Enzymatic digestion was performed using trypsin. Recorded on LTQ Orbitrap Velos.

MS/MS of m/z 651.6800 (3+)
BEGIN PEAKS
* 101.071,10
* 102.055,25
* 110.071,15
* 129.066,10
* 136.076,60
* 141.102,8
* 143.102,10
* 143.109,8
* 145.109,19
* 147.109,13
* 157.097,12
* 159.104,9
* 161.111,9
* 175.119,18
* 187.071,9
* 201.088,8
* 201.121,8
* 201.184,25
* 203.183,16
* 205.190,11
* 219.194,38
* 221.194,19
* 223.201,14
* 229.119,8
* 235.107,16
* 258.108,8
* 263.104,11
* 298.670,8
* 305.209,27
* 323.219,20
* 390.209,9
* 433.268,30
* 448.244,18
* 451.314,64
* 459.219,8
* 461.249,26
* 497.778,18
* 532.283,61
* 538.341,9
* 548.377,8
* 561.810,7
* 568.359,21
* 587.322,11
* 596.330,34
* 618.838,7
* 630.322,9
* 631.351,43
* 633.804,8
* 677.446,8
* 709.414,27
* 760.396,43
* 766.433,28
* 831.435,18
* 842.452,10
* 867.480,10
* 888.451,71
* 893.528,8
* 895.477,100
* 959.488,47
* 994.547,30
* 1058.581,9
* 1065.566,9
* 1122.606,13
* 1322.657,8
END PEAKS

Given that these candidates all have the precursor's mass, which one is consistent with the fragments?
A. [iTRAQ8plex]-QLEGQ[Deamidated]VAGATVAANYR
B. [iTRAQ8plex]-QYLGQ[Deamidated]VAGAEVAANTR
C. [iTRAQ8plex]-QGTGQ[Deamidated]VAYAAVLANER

Pick B, [iTRAQ8plex]-QYLGQ[Deamidated]VAGAEVAANTR. Matched ions (b and y): 2 for A, 16 for B and 2 for C.

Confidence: secure, 99%
Identified fragments: 175.119 y1 +R, 390.209 y3 +NT, 461.249 y4 +A, 532.283 y5 +A, 631.351 y6 +V, 760.396 y7 +E, 831.435 y8 +A, 888.451 y9 +G, 959.488 y10 +A, 433.268 b1 +[iTRAQ8plex]-Q, 596.330 b2 +Y, 709.414 b3 +L, 766.433 b4 +G, 895.477 b5 +Q[Deamidated], 994.547 b6 +V, 1122.606 b8 +AG, 867.480 a5, 129.066 internal-AG, 187.071 internal-GQ[Deamidated], 201.088 internal-AE, 201.121 internal-Q[Deamidated]V-28, 229.119 internal-Q[Deamidated]V, 258.108 internal-GAE, 101.071 imm Q, 102.055 imm E, 136.076 imm Y, 305.209 whole tag